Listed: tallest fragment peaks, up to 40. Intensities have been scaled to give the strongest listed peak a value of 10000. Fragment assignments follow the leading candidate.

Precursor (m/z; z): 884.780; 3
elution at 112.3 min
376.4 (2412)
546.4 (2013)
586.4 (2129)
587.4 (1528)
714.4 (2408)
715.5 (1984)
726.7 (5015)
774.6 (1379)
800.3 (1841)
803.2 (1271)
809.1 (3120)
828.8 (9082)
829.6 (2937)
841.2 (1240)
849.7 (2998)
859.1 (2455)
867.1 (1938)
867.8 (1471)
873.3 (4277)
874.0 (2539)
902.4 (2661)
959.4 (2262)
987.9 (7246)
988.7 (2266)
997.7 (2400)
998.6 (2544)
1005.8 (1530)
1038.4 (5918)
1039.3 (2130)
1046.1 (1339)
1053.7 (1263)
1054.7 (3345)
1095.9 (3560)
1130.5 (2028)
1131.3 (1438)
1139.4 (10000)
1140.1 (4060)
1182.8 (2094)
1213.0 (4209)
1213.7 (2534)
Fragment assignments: [(376.4, "y1 or b3"), (546.4, "y3"), (726.7, "y11++"), (774.6, "y5"), (800.3, "y12++"), (809.1, "y20+++"), (828.8, "y13++"), (902.4, "y14++"), (959.4, "y15++"), (987.9, "y16++"), (997.7, "b9 or b18++"), (1038.4, "y17++"), (1095.9, "y18++"), (1130.5, "b21-H2O++ or y19-H2O++"), (1139.4, "y19++ or b21++"), (1213.0, "y20++")]
Candidates, best first: {"NNFSDTGNFGFGIQEHIDLGIK[TMT6plex]": "almost certain"}
Modifications: a TMT 6/10/11-plex tag on K22
Molecular formula: C116[13C]4H179N30[15N]O37
Calculated monoisotopic mass: 2651.3183 Da
Explained intensity: 55%
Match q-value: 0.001
Protein match: Large ribosomal subunit protein uL5 (RPL11, P62913)
Protein's organism: Homo sapiens
Measured neutral mass: 2651.318 Da
Residues whose order the peaks leave open: F3-S4, G12-I17, D18-L19, G20-K22

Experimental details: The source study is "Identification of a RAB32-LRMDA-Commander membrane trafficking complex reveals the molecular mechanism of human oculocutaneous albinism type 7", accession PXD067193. The material is from Homo sapiens. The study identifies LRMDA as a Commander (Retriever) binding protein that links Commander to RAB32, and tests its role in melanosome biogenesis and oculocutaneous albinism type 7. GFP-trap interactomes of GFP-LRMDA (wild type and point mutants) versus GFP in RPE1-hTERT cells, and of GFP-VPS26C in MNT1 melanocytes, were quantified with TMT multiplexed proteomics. GFP-trap pulldowns from stably transduced cells; on-bead reduction, alkylation, trypsin digestion; TMT 10plex/TMTpro16 labelling, pooling, high-pH RP fractionation; nano-LC Orbitrap Fusion SPS-MS3 data-dependent acquisition; Proteome Discoverer quantification. Sample details: material: GFP-trap pulldown from cultured cells; treatment: GFP-trap pull-down; method: TMT 10plex, high-pH fractionated, SPS-MS3, Proteome Discoverer result file. Protease: trypsin. Fragmentation was carried out by CID. Fragment m/z values are accurate only to about 0.5.